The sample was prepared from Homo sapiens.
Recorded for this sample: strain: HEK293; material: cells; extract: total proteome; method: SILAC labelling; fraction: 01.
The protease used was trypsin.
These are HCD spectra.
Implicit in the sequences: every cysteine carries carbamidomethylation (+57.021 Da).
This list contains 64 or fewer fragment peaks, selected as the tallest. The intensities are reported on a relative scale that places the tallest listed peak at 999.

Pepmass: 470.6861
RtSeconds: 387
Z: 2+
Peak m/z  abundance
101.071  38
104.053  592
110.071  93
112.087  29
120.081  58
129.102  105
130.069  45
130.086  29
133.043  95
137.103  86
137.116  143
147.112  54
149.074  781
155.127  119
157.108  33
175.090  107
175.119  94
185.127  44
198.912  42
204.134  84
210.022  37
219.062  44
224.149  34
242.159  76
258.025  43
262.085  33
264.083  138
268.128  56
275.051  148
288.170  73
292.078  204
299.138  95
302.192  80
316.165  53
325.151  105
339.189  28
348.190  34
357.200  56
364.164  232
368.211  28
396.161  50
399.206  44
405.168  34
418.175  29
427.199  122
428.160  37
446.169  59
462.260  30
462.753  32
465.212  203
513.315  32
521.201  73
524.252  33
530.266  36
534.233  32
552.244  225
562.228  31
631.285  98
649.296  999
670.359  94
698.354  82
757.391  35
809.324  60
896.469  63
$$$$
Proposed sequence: MCPSTCGK
Estimated probability: 0.99
Calculated mass: 939.3612 Da
Precursor mass error: -3.8 ppm
Intensity explained: 50%
Bond coverage: 7 of 7
Protein match: Insulin-like growth factor 1 receptor (IGF1R, P08069)
Residues: 214-221
Organism: Homo sapiens
Order not shown by the fragments: none
Fragment ions: imm(M) at 104.053; y1-H2O at 129.102; y1-NH3 at 130.086; imm(C(cam)) at 133.043; y1 at 147.112; y2 at 204.134; int. TC at 262.085; a2 at 264.083; b2 at 292.078; y6(2+) at 325.151; y3 at 364.164; y7-H2O(2+) at 396.161; y7(2+) at 405.168; int. CPST at 446.169; y4 at 465.212; y5-H2O at 534.233; y5 at 552.244; y6-H2O at 631.285; y6 at 649.296; y7 at 809.324